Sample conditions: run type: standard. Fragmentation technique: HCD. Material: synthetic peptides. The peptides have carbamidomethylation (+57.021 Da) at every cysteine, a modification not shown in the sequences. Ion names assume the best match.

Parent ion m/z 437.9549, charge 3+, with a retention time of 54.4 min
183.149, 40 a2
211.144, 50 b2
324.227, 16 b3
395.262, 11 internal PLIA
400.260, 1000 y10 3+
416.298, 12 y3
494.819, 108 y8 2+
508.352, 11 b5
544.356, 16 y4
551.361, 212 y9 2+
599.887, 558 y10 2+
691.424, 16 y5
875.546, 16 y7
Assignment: IPLIALFQKLR
Match probability: 99%
Modified residues: none | Monoisotopic mass: 1310.8438 Da | Error: -0.7 ppm | Intensity explained: 100% | Bonds covered: 8 of 10 | Neutral mass: 1310.843 Da | Residues the ladder does not order: K9-R11